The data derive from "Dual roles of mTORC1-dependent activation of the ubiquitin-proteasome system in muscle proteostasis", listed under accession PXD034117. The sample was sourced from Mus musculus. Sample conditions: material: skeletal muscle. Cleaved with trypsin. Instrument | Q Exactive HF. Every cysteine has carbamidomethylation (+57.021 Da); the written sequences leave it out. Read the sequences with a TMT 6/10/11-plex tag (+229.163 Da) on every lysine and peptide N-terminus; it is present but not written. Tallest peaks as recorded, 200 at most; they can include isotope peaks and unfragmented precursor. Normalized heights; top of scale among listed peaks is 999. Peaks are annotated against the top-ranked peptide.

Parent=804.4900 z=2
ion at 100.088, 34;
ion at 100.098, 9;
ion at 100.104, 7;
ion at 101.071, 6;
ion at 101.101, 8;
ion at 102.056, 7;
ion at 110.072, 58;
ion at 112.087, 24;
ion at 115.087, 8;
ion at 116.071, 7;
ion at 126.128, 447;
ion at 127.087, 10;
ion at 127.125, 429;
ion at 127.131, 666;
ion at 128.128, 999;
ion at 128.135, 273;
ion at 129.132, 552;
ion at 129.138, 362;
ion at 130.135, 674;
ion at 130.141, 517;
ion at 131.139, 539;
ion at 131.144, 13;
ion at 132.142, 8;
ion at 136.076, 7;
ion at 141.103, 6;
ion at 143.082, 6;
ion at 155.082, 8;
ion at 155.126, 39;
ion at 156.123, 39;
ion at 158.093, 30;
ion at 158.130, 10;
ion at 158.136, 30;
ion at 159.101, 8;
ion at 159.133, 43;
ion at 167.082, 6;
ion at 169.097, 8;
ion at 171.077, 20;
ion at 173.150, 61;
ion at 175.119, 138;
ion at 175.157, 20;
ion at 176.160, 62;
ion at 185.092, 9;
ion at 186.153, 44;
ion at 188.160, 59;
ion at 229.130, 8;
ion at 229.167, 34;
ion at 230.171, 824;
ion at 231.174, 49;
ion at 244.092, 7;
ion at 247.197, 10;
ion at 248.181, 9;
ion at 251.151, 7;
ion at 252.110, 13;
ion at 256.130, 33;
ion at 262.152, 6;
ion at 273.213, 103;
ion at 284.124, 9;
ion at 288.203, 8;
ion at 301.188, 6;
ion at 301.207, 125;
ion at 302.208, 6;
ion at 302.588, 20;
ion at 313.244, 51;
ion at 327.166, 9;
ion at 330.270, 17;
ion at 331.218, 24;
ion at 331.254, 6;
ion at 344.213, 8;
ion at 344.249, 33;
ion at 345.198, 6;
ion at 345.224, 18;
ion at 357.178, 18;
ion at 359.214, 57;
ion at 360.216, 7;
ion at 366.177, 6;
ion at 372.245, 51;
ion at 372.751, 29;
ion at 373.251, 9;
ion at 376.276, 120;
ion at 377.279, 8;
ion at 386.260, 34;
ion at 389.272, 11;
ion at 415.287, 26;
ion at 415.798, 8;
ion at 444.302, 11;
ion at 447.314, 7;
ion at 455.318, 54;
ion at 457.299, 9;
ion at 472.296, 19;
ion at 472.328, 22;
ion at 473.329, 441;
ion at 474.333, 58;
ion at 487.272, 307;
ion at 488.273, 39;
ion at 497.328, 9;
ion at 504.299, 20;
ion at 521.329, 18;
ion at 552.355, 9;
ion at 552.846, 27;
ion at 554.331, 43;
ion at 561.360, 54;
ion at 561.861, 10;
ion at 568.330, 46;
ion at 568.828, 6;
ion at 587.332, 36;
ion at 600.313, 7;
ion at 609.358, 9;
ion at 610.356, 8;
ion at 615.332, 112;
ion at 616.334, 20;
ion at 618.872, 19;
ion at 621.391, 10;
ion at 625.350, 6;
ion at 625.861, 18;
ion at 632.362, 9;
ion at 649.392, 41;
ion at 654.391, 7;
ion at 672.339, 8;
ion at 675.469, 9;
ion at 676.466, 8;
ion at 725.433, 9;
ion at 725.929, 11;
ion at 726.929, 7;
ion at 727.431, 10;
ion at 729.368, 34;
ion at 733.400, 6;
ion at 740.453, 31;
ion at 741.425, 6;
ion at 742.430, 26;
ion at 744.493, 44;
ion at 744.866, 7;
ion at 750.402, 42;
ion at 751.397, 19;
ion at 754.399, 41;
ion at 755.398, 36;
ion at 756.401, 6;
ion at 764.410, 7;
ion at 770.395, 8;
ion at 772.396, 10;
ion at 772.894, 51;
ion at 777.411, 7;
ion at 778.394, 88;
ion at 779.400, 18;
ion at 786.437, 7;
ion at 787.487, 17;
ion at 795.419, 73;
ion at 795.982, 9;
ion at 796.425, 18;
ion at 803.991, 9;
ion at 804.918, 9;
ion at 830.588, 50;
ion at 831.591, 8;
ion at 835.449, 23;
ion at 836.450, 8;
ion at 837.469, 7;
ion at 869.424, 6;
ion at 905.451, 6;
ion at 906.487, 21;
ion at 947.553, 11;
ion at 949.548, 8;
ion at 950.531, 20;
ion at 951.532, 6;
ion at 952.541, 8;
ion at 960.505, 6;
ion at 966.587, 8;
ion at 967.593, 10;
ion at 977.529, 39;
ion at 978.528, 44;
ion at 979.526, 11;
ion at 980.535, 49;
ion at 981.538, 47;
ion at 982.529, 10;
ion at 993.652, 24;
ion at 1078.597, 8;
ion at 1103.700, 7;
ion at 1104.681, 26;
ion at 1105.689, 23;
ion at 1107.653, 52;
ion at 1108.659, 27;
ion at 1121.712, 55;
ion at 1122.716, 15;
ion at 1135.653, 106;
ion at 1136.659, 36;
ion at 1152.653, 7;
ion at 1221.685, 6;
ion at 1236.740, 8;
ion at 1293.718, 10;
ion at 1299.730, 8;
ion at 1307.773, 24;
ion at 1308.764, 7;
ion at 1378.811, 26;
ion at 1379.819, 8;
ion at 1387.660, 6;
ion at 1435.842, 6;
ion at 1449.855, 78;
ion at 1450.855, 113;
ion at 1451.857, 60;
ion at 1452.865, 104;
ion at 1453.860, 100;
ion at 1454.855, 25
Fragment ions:
101.071,Q immonium
126.128,reporter
127.125,reporter
127.131,reporter
128.128,reporter
128.135,reporter
129.132,reporter
129.138,reporter
130.135,reporter
130.141,reporter
131.139,reporter
131.144,reporter
132.142,reporter isotope
136.076,Y immonium
230.171,cleaved tag
231.174,cleaved tag isotope
273.213,a1
301.207,b1
302.208,b1 isotope
344.249,a2
372.245,b2
373.251,b2 isotope
376.276,y1
377.279,y1 isotope
455.318,y2-H2O
473.329,y2
474.333,y2 isotope
487.272,b3
488.273,b3 isotope
497.328,y4++
552.846,y5-NH3++
561.360,y5++
561.861,y5++ isotope
568.330,b6++
568.828,b6++ isotope
587.332,a4
615.332,b4
616.334,b4 isotope
618.872,y6++
649.392,internal-QYK
654.391,y7++
750.402,a5
764.410,internal-DQYK
778.394,b5
779.400,b5 isotope
795.982,precursor-NH3++
830.588,y3
831.591,y3 isotope
993.652,y4
1104.681,y5-NH3
1105.689,y5-NH3 isotope
1107.653,a6
1108.659,a6 isotope
1121.712,y5
1122.716,y5 isotope
1135.653,b6
1136.659,b6 isotope
1236.740,y6
1307.773,y7
Match: AADQYKPK (0.99)
Chemical formula: C65[13C]12H125N14[15N]3O19 | Calculated monoisotopic mass: 1606.9651 Da | Precursor mass error: +0.2 ppm | Protein: Fatty acid synthase (Fasn, P19096) | Taxon: Mus musculus | Order not fixed by the main ion series: none